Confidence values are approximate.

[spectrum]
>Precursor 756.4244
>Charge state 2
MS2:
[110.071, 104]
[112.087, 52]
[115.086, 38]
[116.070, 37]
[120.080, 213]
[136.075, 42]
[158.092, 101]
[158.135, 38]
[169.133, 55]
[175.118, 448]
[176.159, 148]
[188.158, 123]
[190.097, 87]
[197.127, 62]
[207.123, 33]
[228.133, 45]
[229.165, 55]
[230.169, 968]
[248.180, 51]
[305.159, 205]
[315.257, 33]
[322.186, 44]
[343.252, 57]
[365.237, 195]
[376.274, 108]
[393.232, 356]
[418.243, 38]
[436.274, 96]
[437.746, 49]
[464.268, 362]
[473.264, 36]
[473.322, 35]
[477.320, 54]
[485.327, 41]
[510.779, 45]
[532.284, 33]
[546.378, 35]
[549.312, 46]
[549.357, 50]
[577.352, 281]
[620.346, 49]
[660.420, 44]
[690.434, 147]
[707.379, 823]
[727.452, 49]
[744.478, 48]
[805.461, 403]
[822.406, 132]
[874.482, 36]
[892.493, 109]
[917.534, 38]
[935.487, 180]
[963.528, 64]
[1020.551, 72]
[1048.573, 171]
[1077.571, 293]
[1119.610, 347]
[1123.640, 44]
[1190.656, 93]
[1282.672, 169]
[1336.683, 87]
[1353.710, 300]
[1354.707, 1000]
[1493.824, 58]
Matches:
  (tmt)-YALLDSAGGLFR (prob. 0.99)
Mods: a TMT 6/10/11-plex tag on the N-terminus | Calculated mass: 1510.8347 Da | Precursor error: -0.3 ppm | Explained intensity: 67% | Backbone bonds with an ion: 11 of 11 | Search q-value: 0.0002 | Measured neutral mass: 1510.834 Da
Peak labels:
230.169 → tag ion
707.379 → y7
175.118 → y1
805.461 → b5
464.268 → b2
393.232 → b1
1119.610 → y11
1077.571 → b9
577.352 → b3
120.080 → immonium F
305.159 → y2-NH3
365.237 → a1
935.487 → y9
1048.573 → y10
690.434 → b4
822.406 → y8
892.493 → b6
158.092 → y1-NH3
436.274 → a2
1190.656 → b10
1020.551 → b8
963.528 → b7
112.087 → immonium R-NH3
549.357 → a3
620.346 → y6
549.312 → y5
228.133 → int GGL
322.186 → y2
136.075 → immonium Y
418.243 → y3-NH3
874.482 → b6-H2O
532.284 → y5-NH3

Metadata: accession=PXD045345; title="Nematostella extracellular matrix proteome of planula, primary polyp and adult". Sample from Nematostella vectensis. Sample conditions: material: decellularized mesoglea (extracellular matrix). Protease for the digest: trypsin. Acquisition instrument: Q Exactive.